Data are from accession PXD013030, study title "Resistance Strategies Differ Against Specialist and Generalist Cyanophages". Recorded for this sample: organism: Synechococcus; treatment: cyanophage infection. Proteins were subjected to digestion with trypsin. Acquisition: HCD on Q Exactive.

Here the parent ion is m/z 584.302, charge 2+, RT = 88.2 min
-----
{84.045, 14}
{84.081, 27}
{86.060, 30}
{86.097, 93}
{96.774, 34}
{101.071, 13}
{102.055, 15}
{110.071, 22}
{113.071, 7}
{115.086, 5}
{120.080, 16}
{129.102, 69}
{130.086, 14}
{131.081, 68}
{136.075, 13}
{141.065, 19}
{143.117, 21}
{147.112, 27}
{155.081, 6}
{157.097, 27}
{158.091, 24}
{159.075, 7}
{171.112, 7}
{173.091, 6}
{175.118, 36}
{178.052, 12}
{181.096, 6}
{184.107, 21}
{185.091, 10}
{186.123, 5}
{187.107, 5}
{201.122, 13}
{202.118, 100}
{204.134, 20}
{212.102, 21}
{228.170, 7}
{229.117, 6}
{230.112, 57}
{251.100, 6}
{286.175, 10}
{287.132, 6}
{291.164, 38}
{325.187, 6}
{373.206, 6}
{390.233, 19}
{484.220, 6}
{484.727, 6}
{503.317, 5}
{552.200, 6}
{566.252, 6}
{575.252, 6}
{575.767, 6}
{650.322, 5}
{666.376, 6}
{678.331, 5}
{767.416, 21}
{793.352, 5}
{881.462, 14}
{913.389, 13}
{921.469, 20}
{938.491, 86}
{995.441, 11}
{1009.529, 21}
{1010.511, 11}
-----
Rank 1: (cam)-TAGNTYLVSGK (prob. 0.80)
Observed mass: 1166.589 Da
Marked peaks: 84.081: K-NH3 immonium, 86.097: L/I immonium, 129.102: y1-H2O, 130.086: y1-NH3, 131.081: a1, 136.075: Y immonium, 147.112: y1, 159.075: b1, 186.123: y2-H2O, 187.107: y2-NH3, 202.118: a2, 204.134: y2, 212.102: b2-H2O, 230.112: b2, 287.132: b3, 291.164: y3, 373.206: y4-NH3, 390.233: y4, 484.220: b5-H2O, 503.317: y5, 666.376: y6, 767.416: y7, 881.462: y8, 921.469: y9-NH3, 938.491: y9, 1009.529: y10